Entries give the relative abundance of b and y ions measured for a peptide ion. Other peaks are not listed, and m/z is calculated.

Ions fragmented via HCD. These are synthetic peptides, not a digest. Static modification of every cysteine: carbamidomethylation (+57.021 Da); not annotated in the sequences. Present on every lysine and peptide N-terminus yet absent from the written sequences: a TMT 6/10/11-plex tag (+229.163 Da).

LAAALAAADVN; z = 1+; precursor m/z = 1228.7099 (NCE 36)
133.061 = 1.0 y(1)
343.254 = 35.0 b(1)
414.291 = 47.0 b(2)
485.328 = 68.0 b(3)
556.366 = 100.0 b(4)
669.450 = 56.0 b(5)
740.487 = 39.0 b(6)
811.524 = 16.0 b(7)
882.561 = 4.0 b(8)
997.588 = 13.0 b(9)

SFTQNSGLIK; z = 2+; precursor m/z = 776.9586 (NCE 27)
317.202 = 37.0 b(1)
376.276 = 100.0 y(1)
464.271 = 28.0 b(2)
489.360 = 30.0 y(2)
565.318 = 19.0 b(3)
602.444 = 7.0 y(3)
618.861 = 1.0 y(9)(2+)
659.465 = 19.0 y(4)
693.377 = 19.0 b(4)
746.497 = 18.0 y(5)
807.420 = 14.0 b(5)
860.540 = 16.0 y(6)
894.452 = 9.0 b(6)
951.473 = 8.0 b(7)
988.599 = 8.0 y(7)
1064.557 = 15.0 b(8)
1089.646 = 11.0 y(8)
1177.641 = 17.0 b(9)
1236.715 = 7.0 y(9)

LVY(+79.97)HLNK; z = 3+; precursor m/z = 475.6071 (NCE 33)
302.205 = 2.0 y(3)(2+)
343.254 = 83.0 b(1)
370.734 = 7.0 y(4)(2+)
376.276 = 28.0 y(1)
411.709 = 100.0 b(4)(2+)
442.323 = 14.0 b(2)
468.251 = 19.0 b(5)(2+)
490.319 = 92.0 y(2)
492.249 = 5.0 y(5)(2+)
525.273 = 13.0 b(6)(2+)
541.784 = 4.0 y(6)(2+)
603.403 = 37.0 y(3)
685.352 = 15.0 b(3)
740.462 = 3.0 y(4)
822.411 = 13.0 b(4)

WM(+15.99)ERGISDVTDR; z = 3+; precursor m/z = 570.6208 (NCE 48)
175.119 = 100.0 y(1)
290.146 = 8.0 y(2)
391.194 = 8.0 y(3)
416.250 = 16.0 b(1)
490.262 = 36.0 y(4)
509.767 = 4.0 y(9)(2+)
563.285 = 2.0 b(2)
574.289 = 2.0 y(10)(2+)
605.289 = 6.0 y(5)
610.800 = 2.0 b(8)(2+)
692.321 = 14.0 y(6)
805.405 = 2.0 y(7)
862.427 = 7.0 y(8)

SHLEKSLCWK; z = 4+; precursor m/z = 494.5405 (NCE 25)
227.634 = 22.0 b(2)(2+)
281.681 = 1.0 y(2)(2+)
284.176 = 19.0 b(3)(2+)
317.202 = 9.0 b(1)
348.698 = 37.0 b(4)(2+)
351.887 = 60.0 b(5)(3+)
361.696 = 10.0 y(3)(2+)
376.276 = 83.0 y(1)
380.897 = 100.0 b(6)(3+)
418.592 = 18.0 b(7)(3+)
454.261 = 82.0 b(2)
471.936 = 8.0 b(8)(3+)